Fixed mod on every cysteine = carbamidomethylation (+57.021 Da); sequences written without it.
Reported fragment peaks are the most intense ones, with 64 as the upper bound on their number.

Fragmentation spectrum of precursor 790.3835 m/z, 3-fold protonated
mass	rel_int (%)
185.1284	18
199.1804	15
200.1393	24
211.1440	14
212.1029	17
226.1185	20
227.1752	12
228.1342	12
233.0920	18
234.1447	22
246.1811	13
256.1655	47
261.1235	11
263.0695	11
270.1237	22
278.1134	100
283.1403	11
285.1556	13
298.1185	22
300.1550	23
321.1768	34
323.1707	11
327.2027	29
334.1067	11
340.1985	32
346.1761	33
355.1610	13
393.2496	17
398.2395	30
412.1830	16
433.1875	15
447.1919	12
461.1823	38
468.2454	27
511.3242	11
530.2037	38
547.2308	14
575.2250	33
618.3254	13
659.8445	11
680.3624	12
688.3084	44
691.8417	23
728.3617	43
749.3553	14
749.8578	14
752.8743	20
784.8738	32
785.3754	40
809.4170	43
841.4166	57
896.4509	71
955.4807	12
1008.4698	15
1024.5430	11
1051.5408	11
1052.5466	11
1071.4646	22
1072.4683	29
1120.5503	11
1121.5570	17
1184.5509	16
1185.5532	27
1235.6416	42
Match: [Gln->pyro-Glu]-QWYNILADM[Oxidation]PNKPAPYFSSK
Assignment confidence: confident
Other possibilities: none
PTMs: cyclisation to pyroglutamate on the N-terminus and oxidation on M9
Chemical formula: C111H157N25O31S
Monoisotopic mass: 2368.1198 Da
Cleavages seen: 14 of 19
Source protein: Tryptophan synthase beta chain (trpB, A3DER4)
Protein positions: 19-38
Species: Acetivibrio thermocellus
Observed mass: 2368.129 Da
Peaks accounted for:
mz,ion
234.14,y2
321.18,y3
468.25,y4
728.36,y6
896.45,y8
1024.54,y9
1235.64,y11
618.33,y11^2
691.84,y12^2
749.36,y13^2
784.87,y14^2
841.42,y15^2
298.12,b2
461.18,b3
575.23,b4
688.31,b5
1121.56,y10-NH3
659.84,y12-CH4SO^2
752.87,y14-CH4SO^2
809.42,y15-CH4SO^2
1120.55,y19-H2O^2
270.12,a2
433.19,a3
547.23,a4
300.16,internal LAD
334.11,internal ADM[Oxidation]
340.20,internal PNK
447.19,internal LADM[Oxidation]
749.86,y13^2 iso1
785.38,y14^2 iso1

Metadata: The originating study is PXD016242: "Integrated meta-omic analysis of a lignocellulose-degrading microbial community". Sample details: organism: SEM1b microbial consortium (Ruminiclostridium thermocellum, Coprothermobacter proteolyticus, Methanothermobacter thermautotrophicus and others); material: cells from culture; medium: spruce cellulose medium; time: 23 h. The peptides result from digestion with trypsin. Spectra were acquired by HCD fragmentation; the instrument was Q Exactive.